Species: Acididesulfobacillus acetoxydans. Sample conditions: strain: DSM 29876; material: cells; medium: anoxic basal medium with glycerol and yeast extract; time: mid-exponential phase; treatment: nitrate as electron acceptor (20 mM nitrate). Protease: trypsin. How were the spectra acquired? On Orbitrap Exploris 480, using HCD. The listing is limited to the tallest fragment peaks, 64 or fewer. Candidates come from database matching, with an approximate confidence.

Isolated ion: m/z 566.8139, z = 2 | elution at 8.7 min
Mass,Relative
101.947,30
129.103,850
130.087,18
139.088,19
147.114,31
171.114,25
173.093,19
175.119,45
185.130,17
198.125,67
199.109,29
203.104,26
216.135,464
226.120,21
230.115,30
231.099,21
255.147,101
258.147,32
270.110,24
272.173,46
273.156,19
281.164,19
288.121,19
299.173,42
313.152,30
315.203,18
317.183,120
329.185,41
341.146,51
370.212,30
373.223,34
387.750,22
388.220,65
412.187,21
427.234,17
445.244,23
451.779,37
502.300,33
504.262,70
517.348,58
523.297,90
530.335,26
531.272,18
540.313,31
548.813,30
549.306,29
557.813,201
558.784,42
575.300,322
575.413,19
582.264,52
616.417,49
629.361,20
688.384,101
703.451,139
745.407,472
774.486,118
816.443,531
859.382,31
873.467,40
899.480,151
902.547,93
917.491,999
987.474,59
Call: SKTAGIAMTPR
Estimated probability: 99%
Mods: none; Precursor mass error: +5.5 ppm; Explained intensity: 66%; Cleavages seen: 10 of 10; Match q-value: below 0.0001; Species: Acididesulfobacillus acetoxydans; Stretches of unproven order: none
Fragment matches: 171.114 = internal GI; 173.093 = internal TA; 175.119 = y1; 185.130 = internal IA; 198.125 = b2-H2O; 199.109 = b2-NH3; 216.135 = b2; 230.115 = internal TAG; 255.147 = y2-NH3; 272.173 = y2; 299.173 = b3-H2O; 317.183 = b3; 370.212 = b4-H2O; 373.223 = y3; 388.220 = b4; 427.234 = b5-H2O; 445.244 = b5; 504.262 = y4; 523.297 = y10 2+; 540.313 = b6-H2O; 557.813 = precursor-H2O 2+; 575.300 = y5; 629.361 = b7; 688.384 = y6; 745.407 = y7; 816.443 = y8; 899.480 = y9-H2O; 917.491 = y9
Another precursor seems to contribute: ETGAASVTLKR, 2+, precursor 566.82. Ions: 231.099 = b2; 288.121 = b3; 517.348 = y4; 616.417 = y5; 703.451 = y6; 774.486 = y7; 902.547 = y9